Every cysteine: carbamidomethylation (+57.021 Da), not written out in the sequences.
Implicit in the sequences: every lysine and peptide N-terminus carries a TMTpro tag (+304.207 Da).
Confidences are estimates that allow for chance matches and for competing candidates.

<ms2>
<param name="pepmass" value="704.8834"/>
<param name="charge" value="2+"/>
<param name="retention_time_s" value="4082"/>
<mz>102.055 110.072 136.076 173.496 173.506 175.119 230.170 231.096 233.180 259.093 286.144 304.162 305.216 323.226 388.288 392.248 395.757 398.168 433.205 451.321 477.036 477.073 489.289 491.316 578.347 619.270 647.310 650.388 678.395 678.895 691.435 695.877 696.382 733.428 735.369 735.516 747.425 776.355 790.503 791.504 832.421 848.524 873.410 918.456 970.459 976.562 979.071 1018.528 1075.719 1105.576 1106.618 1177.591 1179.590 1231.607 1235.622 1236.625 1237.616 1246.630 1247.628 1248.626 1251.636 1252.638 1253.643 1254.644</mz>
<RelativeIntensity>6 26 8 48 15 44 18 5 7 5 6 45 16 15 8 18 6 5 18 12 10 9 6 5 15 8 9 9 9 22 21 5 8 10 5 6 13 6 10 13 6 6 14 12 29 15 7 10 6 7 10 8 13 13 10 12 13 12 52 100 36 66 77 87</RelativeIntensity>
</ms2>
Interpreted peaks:
m/z 175.119: y1 +R
m/z 304.162: y2 +E
m/z 433.205: y3 +E
m/z 619.270: y5 +GE
m/z 918.456: y8 +SLV
m/z 392.248: b1 +S
m/z 491.316: b2 +V
m/z 578.347: b3 +S
m/z 691.435: b4 +L
m/z 790.503: b5 +V
m/z 976.562: b7 +GE
m/z 695.877: p-H2O^2
m/z 102.055: Imm-E
m/z 305.216: whole tag
m/z 696.382: p-H2O^2 13C
Candidate peptides:
* SVSLVGEEER	99%
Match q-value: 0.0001; From protein: Probable ATP-dependent RNA helicase DDX27 (Ddx27, Q921N6); Protein positions: 529-538; Organism: Mus musculus; Neutral mass: 1407.752 Da; Residues whose order the peaks leave open: G6-E7

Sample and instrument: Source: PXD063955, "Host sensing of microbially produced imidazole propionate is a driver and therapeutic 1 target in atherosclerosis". Sample source (organism): Mus musculus. Proteins were digested with trypsin. Acquisition details: instrument Orbitrap Fusion, fragmentation HCD.